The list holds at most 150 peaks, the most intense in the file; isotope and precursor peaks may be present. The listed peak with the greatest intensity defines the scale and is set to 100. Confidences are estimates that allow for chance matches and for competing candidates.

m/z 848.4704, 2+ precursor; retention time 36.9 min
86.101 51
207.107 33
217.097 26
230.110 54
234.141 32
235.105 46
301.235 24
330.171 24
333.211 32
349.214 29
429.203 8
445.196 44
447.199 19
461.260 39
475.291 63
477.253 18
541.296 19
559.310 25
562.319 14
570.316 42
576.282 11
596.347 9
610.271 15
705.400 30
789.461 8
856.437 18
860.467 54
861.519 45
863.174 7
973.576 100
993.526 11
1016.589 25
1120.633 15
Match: SFLIDFLAGGISAAVSK
Confidence: 99%
Also possible: none found
Formula: C79H126N18O23 | Calculated mass: 1694.9243 Da | Share of listed intensity explained: 56% | Bond coverage: 10 of 16 | Taxon: Apis mellifera | Residues the ladder does not order: S1-F2, G9-I11, S16-K17
Assigned peaks: a2 (207.107) | b2-H2O (217.097) | int SAA (230.110) | y2 (234.141) | b2 (235.105) | b3-H2O (330.171) | y3 (333.211) | b4 (461.260) | y5 (475.291) | y6 (562.319) | b5 (576.282) | y9 (789.461) | y10 (860.467) | y11 (973.576) | y12 (1120.633)

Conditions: Taxon: Apis mellifera. Semen from mature males pooled, sperm pelleted by repeated centrifugation in Hayes solution; trypsin digestion; MudPIT: strong cation exchange then C18 reverse-phase HPLC on Agilent QTOF; 2D PAGE spots on C18 with Agilent ion trap. Conditions of this sample: material: sperm; time: adult male, 2-3 weeks after emergence; method: MudPIT, strong cation exchange then C18, Agilent QTOF. The proteins were cleaved with trypsin.